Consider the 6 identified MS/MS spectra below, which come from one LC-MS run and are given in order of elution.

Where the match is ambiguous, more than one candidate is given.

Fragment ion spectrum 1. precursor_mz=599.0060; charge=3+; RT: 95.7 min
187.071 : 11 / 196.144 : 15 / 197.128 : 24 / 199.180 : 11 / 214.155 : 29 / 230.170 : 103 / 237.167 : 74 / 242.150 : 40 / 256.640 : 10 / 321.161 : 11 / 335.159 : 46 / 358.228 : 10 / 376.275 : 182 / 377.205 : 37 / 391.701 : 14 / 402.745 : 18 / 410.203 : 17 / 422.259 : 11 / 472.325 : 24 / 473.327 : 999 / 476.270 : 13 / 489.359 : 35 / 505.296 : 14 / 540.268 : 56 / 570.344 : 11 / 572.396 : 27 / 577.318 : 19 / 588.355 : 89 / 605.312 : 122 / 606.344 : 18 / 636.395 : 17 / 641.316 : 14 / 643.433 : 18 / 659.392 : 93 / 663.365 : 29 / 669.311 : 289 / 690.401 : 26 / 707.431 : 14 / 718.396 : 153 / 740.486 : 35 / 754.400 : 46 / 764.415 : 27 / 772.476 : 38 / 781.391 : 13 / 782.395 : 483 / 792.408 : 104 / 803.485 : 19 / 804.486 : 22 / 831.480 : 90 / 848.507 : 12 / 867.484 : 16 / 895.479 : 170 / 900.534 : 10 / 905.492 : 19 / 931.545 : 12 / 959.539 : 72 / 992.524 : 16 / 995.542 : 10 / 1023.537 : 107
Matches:
* [TMT6plex]-M[Oxidation]YELIQIADPK[TMT6plex] | 99%
Formula: C76[13C]8H137N15[15N]2O23S; Protein match: GM14349p (anon-WO0153538.36, Q9VAC1); Observed mass: 1793.996 Da
Assignments:
187.071 : 11 internal-AD / 196.144 : 15 none / 197.128 : 24 none / 199.180 : 11 none / 214.155 : 29 internal-IQ-CO / 230.170 : 103 tag ion / 237.167 : 74 y(2) 2+ / 242.150 : 40 internal-IQ / 256.640 : 10 none / 321.161 : 11 none / 335.159 : 46 none / 358.228 : 10 none / 376.275 : 182 y(1) / 377.205 : 37 b(1) / 391.701 : 14 none / 402.745 : 18 none / 410.203 : 17 none / 422.259 : 11 none / 472.325 : 24 none / 473.327 : 999 y(2) / 476.270 : 13 b(2)-CH4SO / 489.359 : 35 none / 505.296 : 14 none / 540.268 : 56 b(2) / 570.344 : 11 y(3)-H2O / 572.396 : 27 none / 577.318 : 19 none / 588.355 : 89 y(3) / 605.312 : 122 b(3)-CH4SO / 606.344 : 18 none / 636.395 : 17 none / 641.316 : 14 a(3) / 643.433 : 18 none / 659.392 : 93 y(4) / 663.365 : 29 none / 669.311 : 289 b(3) / 690.401 : 26 none / 707.431 : 14 none / 718.396 : 153 b(4)-CH4SO / 740.486 : 35 none / 754.400 : 46 a(4) / 764.415 : 27 none / 772.476 : 38 y(5) / 781.391 : 13 none / 782.395 : 483 b(4) / 792.408 : 104 none / 803.485 : 19 none / 804.486 : 22 none / 831.480 : 90 b(5)-CH4SO / 848.507 : 12 none / 867.484 : 16 a(5) / 895.479 : 170 b(5) / 900.534 : 10 y(6) / 905.492 : 19 none / 931.545 : 12 none / 959.539 : 72 b(6)-CH4SO / 992.524 : 16 none / 995.542 : 10 a(6) / 1023.537 : 107 b(6)

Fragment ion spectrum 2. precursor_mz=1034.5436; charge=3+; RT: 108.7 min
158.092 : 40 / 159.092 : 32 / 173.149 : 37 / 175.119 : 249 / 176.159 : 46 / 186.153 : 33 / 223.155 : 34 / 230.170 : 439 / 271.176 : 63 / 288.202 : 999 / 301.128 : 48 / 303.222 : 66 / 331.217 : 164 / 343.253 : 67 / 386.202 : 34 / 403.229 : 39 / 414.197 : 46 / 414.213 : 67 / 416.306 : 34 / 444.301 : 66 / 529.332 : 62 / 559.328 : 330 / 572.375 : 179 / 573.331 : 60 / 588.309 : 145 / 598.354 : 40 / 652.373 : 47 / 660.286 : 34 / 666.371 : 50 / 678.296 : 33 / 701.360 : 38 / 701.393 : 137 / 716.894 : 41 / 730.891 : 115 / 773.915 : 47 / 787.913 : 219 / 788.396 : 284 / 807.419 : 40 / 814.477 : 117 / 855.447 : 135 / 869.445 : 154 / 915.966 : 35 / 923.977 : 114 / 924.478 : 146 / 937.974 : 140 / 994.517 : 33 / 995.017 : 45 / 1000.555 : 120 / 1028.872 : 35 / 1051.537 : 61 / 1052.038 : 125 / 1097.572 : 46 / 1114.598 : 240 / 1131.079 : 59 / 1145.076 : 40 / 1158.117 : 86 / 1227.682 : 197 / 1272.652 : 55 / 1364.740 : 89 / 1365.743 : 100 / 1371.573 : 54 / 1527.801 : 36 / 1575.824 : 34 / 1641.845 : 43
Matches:
* [TMT6plex]-TIDNDK[TMT6plex]WENYHLNWLLGQDIR | 99%
Formula: C135[13C]8H215N35[15N]2O40; Observed mass: 3100.609 Da
Assignments:
158.092 : 40 y(1)-NH3 / 159.092 : 32 imm(W) / 173.149 : 37 none / 175.119 : 249 y(1) / 176.159 : 46 none / 186.153 : 33 none / 223.155 : 34 none / 230.170 : 439 tag ion / 271.176 : 63 y(2)-NH3 / 288.202 : 999 y(2) / 301.128 : 48 internal-YH / 303.222 : 66 a(1) / 331.217 : 164 b(1) / 343.253 : 67 none / 386.202 : 34 y(3)-NH3 / 403.229 : 39 y(3) / 414.197 : 46 internal-LGQD / 414.213 : 67 internal-YHL / 416.306 : 34 a(2) / 444.301 : 66 b(2) / 529.332 : 62 none / 559.328 : 330 b(3) / 572.375 : 179 none / 573.331 : 60 b(6) 2+ / 588.309 : 145 y(5) / 598.354 : 40 none / 652.373 : 47 none / 660.286 : 34 none / 666.371 : 50 b(7) 2+ / 678.296 : 33 none / 701.360 : 38 none / 701.393 : 137 y(6) / 716.894 : 41 none / 730.891 : 115 b(8) 2+ / 773.915 : 47 none / 787.913 : 219 b(9) 2+ / 788.396 : 284 b(5) / 807.419 : 40 none / 814.477 : 117 y(7) / 855.447 : 135 none / 869.445 : 154 b(10) 2+ / 915.966 : 35 none / 923.977 : 114 none / 924.478 : 146 y(20) 3+ / 937.974 : 140 b(11) 2+ / 994.517 : 33 b(12) 2+ / 995.017 : 45 b(12) 2+ iso1 / 1000.555 : 120 y(8) / 1028.872 : 35 parent-NH3 3+ / 1051.537 : 61 b(13) 2+ / 1052.038 : 125 b(13) 2+ iso1 / 1097.572 : 46 y(9)-NH3 / 1114.598 : 240 y(9) / 1131.079 : 59 none / 1145.076 : 40 none / 1158.117 : 86 none / 1227.682 : 197 y(10) / 1272.652 : 55 none / 1364.740 : 89 y(11) / 1365.743 : 100 y(11) iso1 / 1371.573 : 54 none / 1527.801 : 36 y(12) / 1575.824 : 34 none / 1641.845 : 43 y(13)

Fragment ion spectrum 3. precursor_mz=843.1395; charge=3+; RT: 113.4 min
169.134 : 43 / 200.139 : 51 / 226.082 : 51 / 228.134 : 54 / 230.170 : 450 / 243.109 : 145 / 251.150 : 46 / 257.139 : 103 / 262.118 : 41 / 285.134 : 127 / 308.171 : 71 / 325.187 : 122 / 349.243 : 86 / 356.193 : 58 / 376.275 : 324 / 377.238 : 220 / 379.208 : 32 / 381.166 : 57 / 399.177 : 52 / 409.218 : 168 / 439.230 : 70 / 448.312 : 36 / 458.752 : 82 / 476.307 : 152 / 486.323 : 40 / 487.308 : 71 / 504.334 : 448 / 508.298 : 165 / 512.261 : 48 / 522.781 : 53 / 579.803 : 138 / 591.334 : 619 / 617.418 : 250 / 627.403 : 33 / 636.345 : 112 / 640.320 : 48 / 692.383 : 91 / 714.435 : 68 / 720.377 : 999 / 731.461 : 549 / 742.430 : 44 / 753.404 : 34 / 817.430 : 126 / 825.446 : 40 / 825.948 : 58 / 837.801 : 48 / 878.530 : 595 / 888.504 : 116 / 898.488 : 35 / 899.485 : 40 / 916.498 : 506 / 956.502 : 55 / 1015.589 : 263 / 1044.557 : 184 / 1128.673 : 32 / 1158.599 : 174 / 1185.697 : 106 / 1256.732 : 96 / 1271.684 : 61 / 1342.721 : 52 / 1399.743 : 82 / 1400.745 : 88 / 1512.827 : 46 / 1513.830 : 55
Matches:
* [TMT6plex]-FVDEPVQNLAGLHFNIQK[TMT6plex] | 99%
Formula: C111[13C]8H185N27[15N]2O31; Protein match: Muscle-specific protein 300 kDa (Msp300, M9MRD1); Observed mass: 2526.397 Da
Assignments:
169.134 : 43 none / 200.139 : 51 internal-VQ-CO / 226.082 : 51 none / 228.134 : 54 internal-VQ / 230.170 : 450 tag ion / 243.109 : 145 internal-QN / 251.150 : 46 internal-LH / 257.139 : 103 internal-HF-CO / 262.118 : 41 internal-FN / 285.134 : 127 internal-HF / 308.171 : 71 internal-GLH / 325.187 : 122 internal-PVQ / 349.243 : 86 a(1) / 356.193 : 58 internal-QNL / 376.275 : 324 y(1) / 377.238 : 220 b(1) / 379.208 : 32 internal-AGLH / 381.166 : 57 none / 399.177 : 52 internal-HFN / 409.218 : 168 none / 439.230 : 70 internal-PVQN / 448.312 : 36 a(2) / 458.752 : 82 none / 476.307 : 152 b(2) / 486.323 : 40 y(2)-H2O / 487.308 : 71 y(2)-NH3 / 504.334 : 448 y(2) / 508.298 : 165 y(6) 2+ / 512.261 : 48 internal-LHFN / 522.781 : 53 none / 579.803 : 138 none / 591.334 : 619 b(3) / 617.418 : 250 y(3) / 627.403 : 33 none / 636.345 : 112 none / 640.320 : 48 none / 692.383 : 91 a(4) / 714.435 : 68 y(4)-NH3 / 720.377 : 999 b(4) / 731.461 : 549 y(4) / 742.430 : 44 y(11) 2+ / 753.404 : 34 none / 817.430 : 126 b(5) / 825.446 : 40 b(13) 2+ / 825.948 : 58 b(13) 2+ iso1 / 837.801 : 48 none / 878.530 : 595 y(5) / 888.504 : 116 a(6) / 898.488 : 35 b(6)-H2O / 899.485 : 40 b(6)-H2O iso1 / 916.498 : 506 b(6) / 956.502 : 55 none / 1015.589 : 263 y(6) / 1044.557 : 184 b(7) / 1128.673 : 32 y(7) / 1158.599 : 174 b(8) / 1185.697 : 106 y(8) / 1256.732 : 96 y(9) / 1271.684 : 61 b(9) / 1342.721 : 52 b(10) / 1399.743 : 82 b(11) / 1400.745 : 88 b(11) iso1 / 1512.827 : 46 b(12) / 1513.830 : 55 b(12) iso1

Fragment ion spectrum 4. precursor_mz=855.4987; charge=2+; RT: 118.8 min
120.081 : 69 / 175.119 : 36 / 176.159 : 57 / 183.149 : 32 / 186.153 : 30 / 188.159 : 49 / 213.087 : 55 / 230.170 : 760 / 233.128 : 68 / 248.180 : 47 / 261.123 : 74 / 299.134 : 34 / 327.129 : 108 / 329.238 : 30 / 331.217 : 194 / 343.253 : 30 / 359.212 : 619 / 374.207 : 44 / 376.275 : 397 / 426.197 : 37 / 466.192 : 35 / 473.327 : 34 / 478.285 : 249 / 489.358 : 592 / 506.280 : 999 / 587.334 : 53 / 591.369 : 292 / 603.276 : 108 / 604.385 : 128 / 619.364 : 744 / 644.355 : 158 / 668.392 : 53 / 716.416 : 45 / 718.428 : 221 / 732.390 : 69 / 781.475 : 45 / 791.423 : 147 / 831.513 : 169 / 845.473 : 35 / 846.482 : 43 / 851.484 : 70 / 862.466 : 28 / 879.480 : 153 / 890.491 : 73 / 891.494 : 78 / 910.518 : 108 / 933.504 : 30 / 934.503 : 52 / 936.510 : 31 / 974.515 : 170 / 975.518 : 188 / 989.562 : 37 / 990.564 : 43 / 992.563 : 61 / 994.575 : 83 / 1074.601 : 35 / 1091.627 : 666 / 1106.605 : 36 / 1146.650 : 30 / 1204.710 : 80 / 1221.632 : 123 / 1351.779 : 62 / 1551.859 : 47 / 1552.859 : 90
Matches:
* [TMT6plex]-EFLPYLNDLK[TMT6plex] | 99%
Formula: C76[13C]8H130N14[15N]2O21; Observed mass: 1708.983 Da
Assignments:
120.081 : 69 imm(F) / 175.119 : 36 none / 176.159 : 57 none / 183.149 : 32 none / 186.153 : 30 none / 188.159 : 49 none / 213.087 : 55 none / 230.170 : 760 tag ion / 233.128 : 68 internal-PY-CO / 248.180 : 47 none / 261.123 : 74 internal-PY / 299.134 : 34 none / 327.129 : 108 none / 329.238 : 30 none / 331.217 : 194 a(1) / 343.253 : 30 none / 359.212 : 619 b(1) / 374.207 : 44 internal-LPY / 376.275 : 397 y(1) / 426.197 : 37 none / 466.192 : 35 none / 473.327 : 34 none / 478.285 : 249 a(2) / 489.358 : 592 y(2) / 506.280 : 999 b(2) / 587.334 : 53 none / 591.369 : 292 a(3) / 603.276 : 108 internal-PYLND / 604.385 : 128 y(3) / 619.364 : 744 b(3) / 644.355 : 158 none / 668.392 : 53 none / 716.416 : 45 b(4) / 718.428 : 221 y(4) / 732.390 : 69 none / 781.475 : 45 none / 791.423 : 147 none / 831.513 : 169 y(5) / 845.473 : 35 none / 846.482 : 43 parent-H2O 2+ / 851.484 : 70 a(5) / 862.466 : 28 none / 879.480 : 153 b(5) / 890.491 : 73 none / 891.494 : 78 none / 910.518 : 108 none / 933.504 : 30 none / 934.503 : 52 none / 936.510 : 31 none / 974.515 : 170 none / 975.518 : 188 none / 989.562 : 37 none / 990.564 : 43 none / 992.563 : 61 b(6) / 994.575 : 83 y(6) / 1074.601 : 35 y(7)-NH3 / 1091.627 : 666 y(7) / 1106.605 : 36 b(7) / 1146.650 : 30 none / 1204.710 : 80 y(8) / 1221.632 : 123 b(8) / 1351.779 : 62 y(9) / 1551.859 : 47 none / 1552.859 : 90 none

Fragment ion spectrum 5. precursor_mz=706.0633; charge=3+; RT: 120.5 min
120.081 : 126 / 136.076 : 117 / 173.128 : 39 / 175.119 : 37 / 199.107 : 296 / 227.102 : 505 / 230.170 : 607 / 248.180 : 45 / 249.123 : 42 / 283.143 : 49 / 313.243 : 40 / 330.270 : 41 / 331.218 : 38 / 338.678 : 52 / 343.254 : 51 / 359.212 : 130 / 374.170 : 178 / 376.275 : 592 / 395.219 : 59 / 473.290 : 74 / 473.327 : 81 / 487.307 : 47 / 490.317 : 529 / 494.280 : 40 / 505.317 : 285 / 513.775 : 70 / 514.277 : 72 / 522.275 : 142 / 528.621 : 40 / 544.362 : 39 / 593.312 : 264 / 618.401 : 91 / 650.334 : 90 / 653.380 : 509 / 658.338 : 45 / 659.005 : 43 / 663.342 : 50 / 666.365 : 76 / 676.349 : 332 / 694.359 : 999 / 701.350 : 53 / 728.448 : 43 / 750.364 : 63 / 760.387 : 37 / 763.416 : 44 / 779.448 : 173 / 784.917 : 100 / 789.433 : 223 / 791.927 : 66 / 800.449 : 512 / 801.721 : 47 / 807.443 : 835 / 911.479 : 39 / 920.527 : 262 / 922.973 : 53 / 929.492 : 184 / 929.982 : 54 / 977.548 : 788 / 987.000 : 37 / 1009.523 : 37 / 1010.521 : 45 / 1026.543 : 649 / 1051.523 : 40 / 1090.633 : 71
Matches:
* [TMT6plex]-EYATIIGIPEFYNK[TMT6plex] | 99%
Formula: C95[13C]8H156N18[15N]2O27; Observed mass: 2115.168 Da
Assignments:
120.081 : 126 imm(F) / 136.076 : 117 imm(Y) / 173.128 : 39 none / 175.119 : 37 none / 199.107 : 296 internal-PE-CO / 227.102 : 505 internal-PE / 230.170 : 607 tag ion / 248.180 : 45 none / 249.123 : 42 none / 283.143 : 49 none / 313.243 : 40 none / 330.270 : 41 none / 331.218 : 38 a(1) / 338.678 : 52 none / 343.254 : 51 none / 359.212 : 130 b(1) / 374.170 : 178 internal-PEF / 376.275 : 592 y(1) / 395.219 : 59 none / 473.290 : 74 y(2)-NH3 / 473.327 : 81 none / 487.307 : 47 none / 490.317 : 529 y(2) / 494.280 : 40 a(2) / 505.317 : 285 none / 513.775 : 70 y(6) 2+ / 514.277 : 72 y(6) 2+ iso1 / 522.275 : 142 b(2) / 528.621 : 40 none / 544.362 : 39 none / 593.312 : 264 b(3) / 618.401 : 91 none / 650.334 : 90 none / 653.380 : 509 y(3) / 658.338 : 45 none / 659.005 : 43 none / 663.342 : 50 none / 666.365 : 76 a(4) / 676.349 : 332 b(4)-H2O / 694.359 : 999 b(4) / 701.350 : 53 none / 728.448 : 43 none / 750.364 : 63 none / 760.387 : 37 none / 763.416 : 44 none / 779.448 : 173 a(5) / 784.917 : 100 none / 789.433 : 223 b(5)-H2O / 791.927 : 66 none / 800.449 : 512 y(4) / 801.721 : 47 none / 807.443 : 835 b(5) / 911.479 : 39 y(5)-H2O / 920.527 : 262 b(6) / 922.973 : 53 none / 929.492 : 184 y(5) / 929.982 : 54 none / 977.548 : 788 b(7) / 987.000 : 37 none / 1009.523 : 37 y(6)-NH3 / 1010.521 : 45 y(6)-NH3 iso1 / 1026.543 : 649 y(6) / 1051.523 : 40 none / 1090.633 : 71 b(8)

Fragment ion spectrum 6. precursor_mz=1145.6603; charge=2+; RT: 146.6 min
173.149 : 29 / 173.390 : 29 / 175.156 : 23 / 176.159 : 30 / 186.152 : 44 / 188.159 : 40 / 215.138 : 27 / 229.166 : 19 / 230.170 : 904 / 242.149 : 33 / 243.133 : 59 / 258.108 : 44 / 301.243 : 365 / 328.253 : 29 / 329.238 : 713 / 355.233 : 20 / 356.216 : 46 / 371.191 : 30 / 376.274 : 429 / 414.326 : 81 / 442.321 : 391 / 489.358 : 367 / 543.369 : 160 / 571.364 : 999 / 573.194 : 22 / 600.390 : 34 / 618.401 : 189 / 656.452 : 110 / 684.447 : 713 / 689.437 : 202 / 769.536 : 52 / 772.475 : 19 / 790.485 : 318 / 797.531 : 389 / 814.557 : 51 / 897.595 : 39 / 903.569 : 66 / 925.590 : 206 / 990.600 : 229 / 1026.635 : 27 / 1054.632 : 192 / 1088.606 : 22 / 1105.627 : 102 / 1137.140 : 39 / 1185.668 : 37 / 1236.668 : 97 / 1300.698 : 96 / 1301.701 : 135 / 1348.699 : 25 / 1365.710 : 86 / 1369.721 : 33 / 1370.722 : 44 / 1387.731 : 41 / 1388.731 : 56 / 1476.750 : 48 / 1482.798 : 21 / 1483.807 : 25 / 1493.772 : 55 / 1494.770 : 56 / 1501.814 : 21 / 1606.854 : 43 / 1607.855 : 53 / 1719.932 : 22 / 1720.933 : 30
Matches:
* [TMT6plex]-VIELLQEMDSITAELK[TMT6plex] | 90%
Formula: C96[13C]8H178N20[15N]2O32S; Protein match: Stretchin-Mlck, isoform U (Strn-Mlck, A0A0B4KG35); Observed mass: 2289.306 Da
Assignments:
173.149 : 29 none / 173.390 : 29 none / 175.156 : 23 none / 176.159 : 30 none / 186.152 : 44 none / 188.159 : 40 none / 215.138 : 27 internal-IT / 229.166 : 19 none / 230.170 : 904 tag ion / 242.149 : 33 internal-LQ / 243.133 : 59 internal-IE / 258.108 : 44 internal-QE / 301.243 : 365 a(1) / 328.253 : 29 none / 329.238 : 713 b(1) / 355.233 : 20 internal-LLQ / 356.216 : 46 internal-IEL / 371.191 : 30 internal-LQE / 376.274 : 429 y(1) / 414.326 : 81 a(2) / 442.321 : 391 b(2) / 489.358 : 367 y(2) / 543.369 : 160 a(3) / 571.364 : 999 b(3) / 573.194 : 22 none / 600.390 : 34 y(3)-H2O / 618.401 : 189 y(3) / 656.452 : 110 a(4) / 684.447 : 713 b(4) / 689.437 : 202 y(4) / 769.536 : 52 a(5) / 772.475 : 19 y(5)-H2O / 790.485 : 318 y(5) / 797.531 : 389 b(5) / 814.557 : 51 none / 897.595 : 39 a(6) / 903.569 : 66 y(6) / 925.590 : 206 b(6) / 990.600 : 229 y(7) / 1026.635 : 27 a(7) / 1054.632 : 192 b(7) / 1088.606 : 22 y(8)-NH3 / 1105.627 : 102 y(8) / 1137.140 : 39 parent-NH3 2+ / 1185.668 : 37 b(8) / 1236.668 : 97 y(9) / 1300.698 : 96 b(9) / 1301.701 : 135 b(9) iso1 / 1348.699 : 25 none / 1365.710 : 86 y(10) / 1369.721 : 33 b(10)-H2O / 1370.722 : 44 b(10)-H2O iso1 / 1387.731 : 41 b(10) / 1388.731 : 56 b(10) iso1 / 1476.750 : 48 y(11)-NH3 / 1482.798 : 21 b(11)-H2O / 1483.807 : 25 b(11)-H2O iso1 / 1493.772 : 55 y(11) / 1494.770 : 56 y(11) iso1 / 1501.814 : 21 none / 1606.854 : 43 y(12) / 1607.855 : 53 y(12) iso1 / 1719.932 : 22 y(13) / 1720.933 : 30 y(13) iso1

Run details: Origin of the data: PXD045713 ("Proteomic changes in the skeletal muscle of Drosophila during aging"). In terms of species, the sample is from Drosophila melanogaster. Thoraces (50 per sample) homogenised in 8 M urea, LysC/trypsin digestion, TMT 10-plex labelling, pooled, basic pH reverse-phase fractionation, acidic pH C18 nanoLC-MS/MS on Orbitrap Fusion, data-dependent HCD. Sample conditions: run type: fraction series; strain: w1118; material: thorax (skeletal muscle), male; mixed conditions: age 1 week and 8 weeks; fraction: 1. The protease used was trypsin. The fragmentation method was HCD, and the measurements were made on Orbitrap Fusion.